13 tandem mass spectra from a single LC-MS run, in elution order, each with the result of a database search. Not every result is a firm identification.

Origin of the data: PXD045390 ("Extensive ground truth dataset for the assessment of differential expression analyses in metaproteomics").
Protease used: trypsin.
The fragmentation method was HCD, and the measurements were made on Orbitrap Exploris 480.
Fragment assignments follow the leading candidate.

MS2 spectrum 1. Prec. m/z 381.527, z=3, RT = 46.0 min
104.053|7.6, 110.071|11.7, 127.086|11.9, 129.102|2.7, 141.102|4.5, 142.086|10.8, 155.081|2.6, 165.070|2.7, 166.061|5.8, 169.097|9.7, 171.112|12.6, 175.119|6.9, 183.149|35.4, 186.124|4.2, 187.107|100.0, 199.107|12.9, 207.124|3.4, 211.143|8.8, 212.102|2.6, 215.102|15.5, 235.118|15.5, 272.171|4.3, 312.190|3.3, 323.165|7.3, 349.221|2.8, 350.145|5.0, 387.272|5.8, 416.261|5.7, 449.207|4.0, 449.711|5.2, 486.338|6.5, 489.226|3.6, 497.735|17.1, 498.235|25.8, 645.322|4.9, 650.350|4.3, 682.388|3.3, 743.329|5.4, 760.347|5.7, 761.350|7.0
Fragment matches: no assignments
Best candidate: unassigned
Observed mass: 1141.559 Da

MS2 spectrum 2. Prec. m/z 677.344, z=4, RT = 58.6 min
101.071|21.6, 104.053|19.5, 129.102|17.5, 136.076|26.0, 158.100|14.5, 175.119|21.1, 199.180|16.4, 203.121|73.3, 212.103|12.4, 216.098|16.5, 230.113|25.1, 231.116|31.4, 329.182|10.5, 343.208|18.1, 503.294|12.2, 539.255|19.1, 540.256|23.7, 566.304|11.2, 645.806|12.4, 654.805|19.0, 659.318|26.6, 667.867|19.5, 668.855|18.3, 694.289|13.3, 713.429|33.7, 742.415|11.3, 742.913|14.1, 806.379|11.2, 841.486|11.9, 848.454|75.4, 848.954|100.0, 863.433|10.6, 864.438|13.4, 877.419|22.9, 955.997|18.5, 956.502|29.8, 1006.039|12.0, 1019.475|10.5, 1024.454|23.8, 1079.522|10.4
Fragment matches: y1 +R 175.119, y5 503.294, y7 +PL 713.429, y8 +Q 841.486, y14^2+ 742.415, y16^2+ +PD 848.454, y18^2+ +SQ 955.997, b2 +MV 231.116, b6 694.289, a2 203.121, internal EAK 329.182, Imm-Q 101.071, Imm-M 104.053, Imm-Y 136.076, y14^2+ 13C 742.913, y16^2+ 13C 848.954, y18^2+ 13C 956.502
Best candidate: MVENGYVSQPDGEEAKKQPLGVTAR with an M+3 precursor
Est. probability: 85%
Alternative assignments: nothing close
Calculated mass: 2702.3334 Da
Observed mass: 2705.347 Da (M+3 peak)
Order taken from the database: M1-V2, E3-Y6, S8-Q9, P10-D11, G12-K17, P19-L20, G21-A24

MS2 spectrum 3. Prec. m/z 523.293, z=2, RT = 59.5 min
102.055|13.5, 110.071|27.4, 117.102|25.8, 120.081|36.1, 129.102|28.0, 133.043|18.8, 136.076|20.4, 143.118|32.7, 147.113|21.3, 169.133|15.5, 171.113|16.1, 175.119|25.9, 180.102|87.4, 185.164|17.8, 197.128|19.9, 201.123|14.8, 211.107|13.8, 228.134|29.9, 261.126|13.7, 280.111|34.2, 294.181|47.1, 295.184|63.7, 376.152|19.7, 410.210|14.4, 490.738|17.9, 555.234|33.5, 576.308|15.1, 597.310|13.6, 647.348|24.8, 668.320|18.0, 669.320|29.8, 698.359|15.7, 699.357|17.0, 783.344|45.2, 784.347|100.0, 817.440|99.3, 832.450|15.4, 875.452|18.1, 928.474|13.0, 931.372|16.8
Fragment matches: no assignments
Best candidate: unassigned
Observed mass: 1044.571 Da

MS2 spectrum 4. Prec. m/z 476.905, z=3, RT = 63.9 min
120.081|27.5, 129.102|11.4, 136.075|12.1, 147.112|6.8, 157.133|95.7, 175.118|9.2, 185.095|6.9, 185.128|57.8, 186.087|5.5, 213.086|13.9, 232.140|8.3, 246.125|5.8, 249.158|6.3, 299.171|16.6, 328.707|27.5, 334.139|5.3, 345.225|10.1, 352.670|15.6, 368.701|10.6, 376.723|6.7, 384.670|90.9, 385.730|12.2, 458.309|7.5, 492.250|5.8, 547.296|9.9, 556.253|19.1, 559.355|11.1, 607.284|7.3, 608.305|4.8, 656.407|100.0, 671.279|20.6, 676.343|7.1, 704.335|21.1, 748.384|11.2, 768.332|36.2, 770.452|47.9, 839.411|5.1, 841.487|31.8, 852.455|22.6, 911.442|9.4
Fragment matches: y1 +K 147.112, y7 748.384, y8 +Y 911.442, b2 +AI 185.128, y1-H2O 129.102, a2 157.133, internal ADF 334.139, Imm-F 120.081, Imm-Y 136.075
Best candidate: AIADFYN(+0.98)SDVGKK
Est. probability: 45%
Alternative assignments: nothing close
Observed mass: 1427.693 Da

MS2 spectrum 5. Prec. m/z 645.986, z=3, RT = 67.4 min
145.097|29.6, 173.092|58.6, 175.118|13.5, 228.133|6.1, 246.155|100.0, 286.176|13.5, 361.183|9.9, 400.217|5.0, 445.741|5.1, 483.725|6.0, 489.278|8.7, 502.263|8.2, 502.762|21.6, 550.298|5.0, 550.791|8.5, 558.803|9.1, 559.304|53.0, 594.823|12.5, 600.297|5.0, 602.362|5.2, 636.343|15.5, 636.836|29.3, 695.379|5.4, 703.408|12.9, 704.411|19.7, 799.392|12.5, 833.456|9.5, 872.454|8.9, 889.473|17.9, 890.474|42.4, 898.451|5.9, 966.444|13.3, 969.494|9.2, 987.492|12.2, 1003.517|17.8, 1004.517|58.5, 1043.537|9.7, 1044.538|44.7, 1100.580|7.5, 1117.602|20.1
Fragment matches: y1 +R 175.118, y8 966.444, y8^2+ 483.725, b7 799.392, b9 +VA 969.494
Best candidate: RTDLSPEVAPNTYNAMR with an M+1 precursor
Est. probability: 80%
Alternative assignments: nothing close
Observed mass: 1934.936 Da (M+1 peak)

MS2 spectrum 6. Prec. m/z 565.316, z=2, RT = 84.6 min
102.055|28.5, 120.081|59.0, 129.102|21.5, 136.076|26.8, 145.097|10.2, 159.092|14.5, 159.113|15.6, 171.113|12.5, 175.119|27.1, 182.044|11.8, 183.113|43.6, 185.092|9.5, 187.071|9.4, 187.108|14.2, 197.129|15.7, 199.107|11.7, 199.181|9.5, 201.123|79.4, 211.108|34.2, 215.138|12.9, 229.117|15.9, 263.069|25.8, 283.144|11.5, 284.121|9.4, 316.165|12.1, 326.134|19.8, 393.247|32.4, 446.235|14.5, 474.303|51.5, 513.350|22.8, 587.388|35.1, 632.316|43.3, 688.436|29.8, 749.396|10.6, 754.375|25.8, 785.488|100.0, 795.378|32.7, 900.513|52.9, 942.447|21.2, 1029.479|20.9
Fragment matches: y1 +R 175.119, y4 +SVL 474.303, y5 +L 587.388, y6 +T 688.436, y7 +P 785.488, y7^2+ 393.247, y8 +D 900.513, b2 +EV 229.117, b2-H2O 211.108, b3-H2O 326.134, a1 102.055, a2 201.123, internal SV-CO 159.113, internal PT-CO 171.113, internal SV 187.108, internal TL-H2O 197.129, internal PT 199.107, internal TL 215.138
Best candidate: EVDPTLSVLR with an M+1 precursor
Est. probability: 99%
Alternative assignments: nothing close
Calculated mass: 1127.6186 Da
Observed mass: 1128.617 Da (M+1 peak)
Order taken from the database: E1-V2, S7-L9

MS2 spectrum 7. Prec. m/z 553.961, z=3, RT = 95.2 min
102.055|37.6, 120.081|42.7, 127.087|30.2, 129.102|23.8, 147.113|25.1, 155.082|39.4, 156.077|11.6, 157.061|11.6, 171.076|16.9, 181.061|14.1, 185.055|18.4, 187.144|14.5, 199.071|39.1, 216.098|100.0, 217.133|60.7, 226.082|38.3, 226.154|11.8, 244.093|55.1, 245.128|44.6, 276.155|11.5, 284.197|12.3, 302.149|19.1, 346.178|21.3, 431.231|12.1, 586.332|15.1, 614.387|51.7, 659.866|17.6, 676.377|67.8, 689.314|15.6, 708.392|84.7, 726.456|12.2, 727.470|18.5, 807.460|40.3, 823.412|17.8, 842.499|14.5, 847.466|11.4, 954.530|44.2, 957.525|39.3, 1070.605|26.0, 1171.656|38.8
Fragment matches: y1 +K 147.113, y2 +E 276.155, y5 +PKI 614.387, y6 +L 727.470, y7 +D 842.499, y8 +D 957.525, y9 +L 1070.605, y10 +T 1171.656, y10^2+ 586.332, y11^2+ +F 659.866, y12^2+ +P 708.392, b2 +NE 244.093, y1-H2O 129.102, b2-H2O 226.082, a2 216.098, internal PF-CO 217.133, internal PK 226.154, internal PF 245.128, internal PFT 346.178, internal PFTLDD 689.314, Imm-E 102.055, Imm-F 120.081
Best candidate: NEPFTLDDLPKIEK with an M+1 precursor
Est. probability: 99%
Alternative assignments: nothing close
Calculated mass: 1657.8563 Da
Observed mass: 1658.861 Da (M+1 peak)
Order taken from the database: N1-E2, P10-I12

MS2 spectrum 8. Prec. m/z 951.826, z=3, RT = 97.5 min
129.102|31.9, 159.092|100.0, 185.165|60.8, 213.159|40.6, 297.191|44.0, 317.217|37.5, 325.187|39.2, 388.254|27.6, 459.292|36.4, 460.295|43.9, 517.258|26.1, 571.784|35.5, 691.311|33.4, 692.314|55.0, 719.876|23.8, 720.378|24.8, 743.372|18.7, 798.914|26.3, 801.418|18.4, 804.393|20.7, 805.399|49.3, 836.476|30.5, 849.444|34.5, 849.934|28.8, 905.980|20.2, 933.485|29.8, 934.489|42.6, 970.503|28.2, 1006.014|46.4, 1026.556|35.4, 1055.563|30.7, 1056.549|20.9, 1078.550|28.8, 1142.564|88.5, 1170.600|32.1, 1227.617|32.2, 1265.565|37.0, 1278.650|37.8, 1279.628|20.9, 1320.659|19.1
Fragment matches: y8 801.418, y11 +PPM(+15.99) 1142.564, y11^2+ 571.784, y14^2+ +PAK 719.876, y16^2+ +GT 798.914, y17^2+ +T 849.444, y18^2+ +I 905.980, y19^2+ +E 970.503, y20^2+ +A 1006.014, y21^2+ +V 1055.563, y23^2+ +TE 1170.600, y24^2+ +N 1227.617, y25^2+ +W 1320.659, b2 +VL 213.159, b6 743.372, a2 185.165, internal PAK 297.191, Imm-W 159.092, y14^2+ 13C 720.378
Best candidate: VLWNTEVAEITGTPAKPPM(+15.99)PQSVSGAR with an M+1 precursor
Est. probability: 90%
Alternative assignments: nothing close
Calculated mass: 2851.4538 Da
Observed mass: 2852.456 Da (M+1 peak)
Order taken from the database: V1-L2, T5-E6, G12-T13, P14-K16, P17-M19, P20-R27

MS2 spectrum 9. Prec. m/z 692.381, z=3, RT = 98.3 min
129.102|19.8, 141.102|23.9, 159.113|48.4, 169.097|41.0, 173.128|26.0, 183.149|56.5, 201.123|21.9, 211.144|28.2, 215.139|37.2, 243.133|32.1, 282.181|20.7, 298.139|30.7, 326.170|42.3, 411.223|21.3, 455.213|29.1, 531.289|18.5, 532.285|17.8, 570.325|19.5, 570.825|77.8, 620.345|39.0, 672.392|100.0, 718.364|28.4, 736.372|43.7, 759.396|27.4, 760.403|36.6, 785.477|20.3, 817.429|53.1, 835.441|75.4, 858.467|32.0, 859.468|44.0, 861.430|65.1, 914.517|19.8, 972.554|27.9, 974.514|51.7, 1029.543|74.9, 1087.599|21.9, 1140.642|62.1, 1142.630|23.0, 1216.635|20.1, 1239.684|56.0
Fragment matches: y6 672.392, y7 +L 785.477, y8 +E 914.517, y9 +D 1029.543, y10 +I 1142.630, y11 +P 1239.684, y11^2+ 620.345, b7 736.372, b8 +V 835.441, b7-H2O 718.364, b8-H2O 817.429, a2 129.102, internal PID 326.170, internal PIDE 455.213
Best candidate: GVIHQNSVPIDELPDSLIK with an M+1 precursor
Est. probability: 90%
Alternative assignments: nothing close
Calculated mass: 2073.1106 Da
Observed mass: 2074.121 Da (M+1 peak)
Order taken from the database: G1-S7, P14-K19

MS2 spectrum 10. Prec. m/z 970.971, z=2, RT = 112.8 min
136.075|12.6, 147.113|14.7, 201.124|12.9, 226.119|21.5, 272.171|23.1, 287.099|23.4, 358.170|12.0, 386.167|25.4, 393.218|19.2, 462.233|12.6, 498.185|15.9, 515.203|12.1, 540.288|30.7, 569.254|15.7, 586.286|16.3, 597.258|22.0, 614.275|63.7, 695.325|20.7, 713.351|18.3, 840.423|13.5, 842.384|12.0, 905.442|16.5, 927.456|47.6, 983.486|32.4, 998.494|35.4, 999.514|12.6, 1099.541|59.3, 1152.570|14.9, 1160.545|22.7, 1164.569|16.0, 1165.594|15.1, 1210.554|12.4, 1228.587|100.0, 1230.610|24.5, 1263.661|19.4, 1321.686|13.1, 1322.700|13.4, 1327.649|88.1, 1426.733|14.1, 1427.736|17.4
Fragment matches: y1 +K 147.113, y3 +M(+15.99)V 393.218, y4 +F 540.288, y7 +SNV 840.423, y8 +S 927.456, y9 +A 998.494, y10 +T 1099.541, y11 +E 1228.587, y12 +V 1327.649, y13 +V 1426.733, b5 515.203, b6 +V 614.275, b7 +V 713.351, b8 +E 842.384, y11-H2O 1210.554, y12-CH4SO 1263.661, b5-NH3 498.185, b6-NH3 597.258, b7-H2O 695.325, a2 201.124, a6 586.286, internal N(+0.98)GN 287.099, internal N(+0.98)GNV 386.167, y13 13C 1427.736
Best candidate: DLN(+0.98)GNVVETASSNVFM(+15.99)VK
Est. probability: 90%
Alternative assignments: nothing close
Calculated mass: 1939.9197 Da
Observed mass: 1939.927 Da
Order taken from the database: D1-N5, S12-V14, M16-V17

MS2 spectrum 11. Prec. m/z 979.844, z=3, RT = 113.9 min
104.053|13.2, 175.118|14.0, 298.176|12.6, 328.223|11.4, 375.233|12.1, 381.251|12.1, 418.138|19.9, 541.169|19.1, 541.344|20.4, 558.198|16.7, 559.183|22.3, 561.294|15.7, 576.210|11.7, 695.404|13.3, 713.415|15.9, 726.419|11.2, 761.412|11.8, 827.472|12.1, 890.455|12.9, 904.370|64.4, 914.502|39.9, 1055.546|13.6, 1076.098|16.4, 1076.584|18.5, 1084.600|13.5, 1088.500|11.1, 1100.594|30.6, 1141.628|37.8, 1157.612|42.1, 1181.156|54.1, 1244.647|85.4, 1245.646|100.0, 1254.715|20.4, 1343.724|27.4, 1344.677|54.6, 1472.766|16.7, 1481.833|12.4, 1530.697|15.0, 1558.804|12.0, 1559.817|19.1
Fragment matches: y1 +R 175.118, y5 541.344, y7 +GQ 726.419, y8 +T 827.472, y9 +S 914.502, y11 +GI 1084.600, y12 +G 1141.628, y13 +L 1254.715, y16 +GGI 1481.833, y22^2+ 1076.098, y24^2+ +PI 1181.156, b4 418.138, b6 +GT 576.210, b6-H2O 558.198, b6-NH3 559.183, Imm-M 104.053
Best candidate: MGNDGTPIFLSNHAGGILGGISTGQPVVAR with an M+1 precursor
Est. probability: 90%
Alternative assignments: nothing close
Calculated mass: 2935.4974 Da
Species: Rhizobium johnstonii
Observed mass: 2936.510 Da (M+1 peak)
Order taken from the database: M1-D4, G5-T6, P7-I8, F9-A14, G15-I17, G20-I21, G24-Q25, P26-A29

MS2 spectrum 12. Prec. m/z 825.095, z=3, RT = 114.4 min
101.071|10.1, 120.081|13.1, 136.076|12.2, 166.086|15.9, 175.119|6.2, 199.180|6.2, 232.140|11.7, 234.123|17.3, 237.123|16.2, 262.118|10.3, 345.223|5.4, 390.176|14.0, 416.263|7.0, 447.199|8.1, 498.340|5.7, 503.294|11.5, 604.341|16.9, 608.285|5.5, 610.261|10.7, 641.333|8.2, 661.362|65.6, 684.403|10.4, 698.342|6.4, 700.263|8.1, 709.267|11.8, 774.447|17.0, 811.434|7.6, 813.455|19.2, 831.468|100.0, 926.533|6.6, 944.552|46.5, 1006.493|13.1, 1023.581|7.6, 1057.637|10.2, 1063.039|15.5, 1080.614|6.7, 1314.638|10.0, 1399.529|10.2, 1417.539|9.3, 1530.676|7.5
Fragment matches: y1 +R 175.119, y4 +PLL 498.340, y6 +GE 684.403, y7 +E 813.455, y8 +I 926.533, y9 +P 1023.581, y10 +G 1080.614, y9-H2O^2+ 503.294, a2 199.180, Imm-Q 101.071, Imm-Y 136.076
Best candidate: LLGEAAGQQAMTGYGPIEGEPLLR with an M+2 precursor
Est. probability: 90%
Alternative assignments: nothing close
Calculated mass: 2470.2526 Da
Observed mass: 2472.263 Da (M+2 peak)
Order taken from the database: L1-Y14, G19-E20, P21-L23

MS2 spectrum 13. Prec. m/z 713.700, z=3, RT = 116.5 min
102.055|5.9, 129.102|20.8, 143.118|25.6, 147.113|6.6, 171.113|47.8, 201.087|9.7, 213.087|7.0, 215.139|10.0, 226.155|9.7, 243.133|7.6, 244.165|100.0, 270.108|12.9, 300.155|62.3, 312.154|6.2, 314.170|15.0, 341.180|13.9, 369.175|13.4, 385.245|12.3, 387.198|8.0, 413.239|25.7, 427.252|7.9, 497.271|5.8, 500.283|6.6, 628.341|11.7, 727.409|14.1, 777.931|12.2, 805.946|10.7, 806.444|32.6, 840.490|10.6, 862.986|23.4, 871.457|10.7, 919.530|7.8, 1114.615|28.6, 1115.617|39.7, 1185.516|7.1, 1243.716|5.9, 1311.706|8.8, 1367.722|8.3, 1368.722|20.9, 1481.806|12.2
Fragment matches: y3 +PDR 387.198, y4 +I 500.283, y5 +Q 628.341, y6 +V 727.409, y7 +L 840.490, b14 1185.516
Best candidate: GAVGADPLM(+15.99)GDGAGILVQIPDR with an M+1 precursor
Est. probability: 80%
Alternative assignments: GSVGADPLMGDGAGILVQIPDR with an M+1 precursor (prob. 10%)
The evidence is split between these peptides.
Observed mass: 2138.078 Da (M+1 peak)